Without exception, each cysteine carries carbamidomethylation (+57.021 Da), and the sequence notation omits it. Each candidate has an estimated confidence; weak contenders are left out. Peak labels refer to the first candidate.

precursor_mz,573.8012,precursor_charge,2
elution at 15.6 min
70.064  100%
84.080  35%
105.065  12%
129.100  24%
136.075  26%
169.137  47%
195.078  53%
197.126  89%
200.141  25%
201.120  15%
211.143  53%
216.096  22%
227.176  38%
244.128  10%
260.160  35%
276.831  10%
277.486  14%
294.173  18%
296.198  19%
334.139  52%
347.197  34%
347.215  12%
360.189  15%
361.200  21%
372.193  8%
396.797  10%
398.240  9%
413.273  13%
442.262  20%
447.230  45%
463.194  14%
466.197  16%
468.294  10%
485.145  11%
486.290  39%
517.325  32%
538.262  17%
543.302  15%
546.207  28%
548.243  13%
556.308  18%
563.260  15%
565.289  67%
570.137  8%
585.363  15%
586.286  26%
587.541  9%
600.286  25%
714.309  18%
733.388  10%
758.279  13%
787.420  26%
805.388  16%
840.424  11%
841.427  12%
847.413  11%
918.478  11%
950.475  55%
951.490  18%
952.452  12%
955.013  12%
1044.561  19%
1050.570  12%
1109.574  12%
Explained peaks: 486.290 y4, 585.363 y5 +V, 787.420 y7 +SD, 950.475 y8 +Y, 197.126 b2 +PV, 360.189 b3 +Y, 447.230 b4 +S, 169.137 a2, 565.289 precursor-NH3²⁺, 70.064 immonium P, 84.080 immonium K-NH3, 136.075 immonium Y
Interpretation: PVYSDVPIEK, 95%
Theoretical neutral mass: 1145.5968 Da | Share of listed intensity explained: 37% | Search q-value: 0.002 | Neutral mass: 1145.588 Da

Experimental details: Proteins were digested with trypsin. Precursors were fragmented using CID.